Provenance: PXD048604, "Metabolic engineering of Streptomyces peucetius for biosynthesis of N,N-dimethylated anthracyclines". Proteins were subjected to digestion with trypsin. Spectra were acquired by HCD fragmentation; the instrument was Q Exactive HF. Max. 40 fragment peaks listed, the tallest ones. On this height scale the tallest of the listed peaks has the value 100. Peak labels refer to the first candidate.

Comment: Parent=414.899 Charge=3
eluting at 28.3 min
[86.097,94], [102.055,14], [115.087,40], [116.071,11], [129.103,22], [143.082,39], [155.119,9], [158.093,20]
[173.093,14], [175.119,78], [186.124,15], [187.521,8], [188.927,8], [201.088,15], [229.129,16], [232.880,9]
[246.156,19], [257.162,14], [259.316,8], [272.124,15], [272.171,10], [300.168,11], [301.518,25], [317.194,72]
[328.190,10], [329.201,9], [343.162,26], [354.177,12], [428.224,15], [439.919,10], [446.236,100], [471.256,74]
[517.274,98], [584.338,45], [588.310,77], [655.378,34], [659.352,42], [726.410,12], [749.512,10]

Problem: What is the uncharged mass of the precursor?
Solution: Taking the proton mass 1.00728 off the m/z and then multiplying by 3 gives 1241.675 Da.

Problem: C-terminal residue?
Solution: Residue: arginine (R).

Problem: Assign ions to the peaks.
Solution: 175.119: y1, 246.156: y2, 317.194: y3, 446.236: y4, 517.274: y5, 588.310: y6, 659.352: y7, 257.162: b2, 471.256: b4, 584.338: b5, 655.378: b6, 328.190: b6²⁺, 726.410: b7, 158.093: y1-NH3, 229.129: y2-NH3, 300.168: y3-NH3, 428.224: y4-H2O, 354.177: b3-H2O, 115.087: int AA-CO, 143.082: int AA, 173.093: int AE-CO, 201.088: int AE, 272.124: int AAE, 343.162: int QDV, 86.097: imm(L/I), 102.055: imm(E)

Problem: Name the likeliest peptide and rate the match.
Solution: KQDVIAAAEAAR
Probability: 0.99

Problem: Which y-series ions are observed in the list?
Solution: y1, y2, y3, y4, y5, y6 and y7.

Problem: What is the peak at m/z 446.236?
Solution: Peak m/z 446.236 -> y4: the last 4 residues (EAAR), charge 1+.